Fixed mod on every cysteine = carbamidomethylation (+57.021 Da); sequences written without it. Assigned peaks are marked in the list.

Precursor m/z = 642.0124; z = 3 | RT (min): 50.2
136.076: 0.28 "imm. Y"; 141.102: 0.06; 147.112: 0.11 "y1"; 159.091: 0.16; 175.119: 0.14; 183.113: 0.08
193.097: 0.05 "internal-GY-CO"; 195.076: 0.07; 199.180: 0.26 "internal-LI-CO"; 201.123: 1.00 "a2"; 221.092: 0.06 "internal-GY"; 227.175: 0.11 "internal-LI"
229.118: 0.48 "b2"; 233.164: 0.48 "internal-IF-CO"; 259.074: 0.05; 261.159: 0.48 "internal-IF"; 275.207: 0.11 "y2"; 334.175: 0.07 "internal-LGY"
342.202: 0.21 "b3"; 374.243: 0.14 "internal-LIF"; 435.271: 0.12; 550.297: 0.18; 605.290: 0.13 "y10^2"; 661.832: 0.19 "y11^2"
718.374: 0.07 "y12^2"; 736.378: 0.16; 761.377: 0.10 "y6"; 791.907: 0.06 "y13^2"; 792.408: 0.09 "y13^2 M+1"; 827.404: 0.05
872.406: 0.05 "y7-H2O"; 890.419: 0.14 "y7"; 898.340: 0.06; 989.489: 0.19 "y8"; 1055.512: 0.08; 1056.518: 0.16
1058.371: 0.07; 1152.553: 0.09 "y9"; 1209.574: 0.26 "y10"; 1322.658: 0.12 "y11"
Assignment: DLIFLLGYVENEQDKK
Confidence in the match: uncertain, 45%
Also possible: DLIFILGYVENEQDKK - uncertain, 45%
Mass alone cannot separate the I and L versions.

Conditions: The proteins underwent trypsin digestion. Instrument used: Q Exactive. Fragmentation used: HCD.